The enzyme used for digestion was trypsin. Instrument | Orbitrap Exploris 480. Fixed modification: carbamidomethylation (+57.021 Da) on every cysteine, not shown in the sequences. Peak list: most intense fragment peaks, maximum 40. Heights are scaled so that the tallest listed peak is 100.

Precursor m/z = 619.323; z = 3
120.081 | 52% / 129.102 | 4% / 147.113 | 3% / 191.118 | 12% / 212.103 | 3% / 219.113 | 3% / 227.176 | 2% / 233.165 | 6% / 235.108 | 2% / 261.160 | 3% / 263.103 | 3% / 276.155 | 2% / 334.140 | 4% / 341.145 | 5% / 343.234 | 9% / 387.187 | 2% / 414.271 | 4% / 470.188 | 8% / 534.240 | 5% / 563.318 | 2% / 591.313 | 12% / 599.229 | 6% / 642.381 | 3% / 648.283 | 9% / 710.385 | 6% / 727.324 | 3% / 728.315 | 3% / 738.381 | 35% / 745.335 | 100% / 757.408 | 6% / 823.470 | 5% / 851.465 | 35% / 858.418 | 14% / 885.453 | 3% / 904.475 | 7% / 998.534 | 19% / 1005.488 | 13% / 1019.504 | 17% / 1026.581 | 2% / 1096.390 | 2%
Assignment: KYEAVFIFLPNEEEK, 0.99
Calculated mass: 1854.9404 Da
Intensity explained: 82%
Bonds covered: 9 of 14
Precursor neutral mass: 1854.947 Da
Stretches of unproven order: K1-V5
Identified fragments: 120.081 -> F immonium; 129.102 -> y1-H2O; 147.113 -> y1; 212.103 -> int(PN); 233.165 -> int(FI-CO); 261.160 -> int(FI); 276.155 -> y2; 341.145 -> int(PNE); 387.187 -> y3-H2O; 470.188 -> int(PNEE); 534.240 -> y4; 563.318 -> a5; 591.313 -> b5; 599.229 -> int(PNEEE); 648.283 -> y5; 710.385 -> a6; 727.324 -> y6-H2O; 728.315 -> y6-NH3; 738.381 -> b6; 745.335 -> y6; 823.470 -> a7; 851.465 -> b7; 858.418 -> y7; 998.534 -> b8; 1005.488 -> y8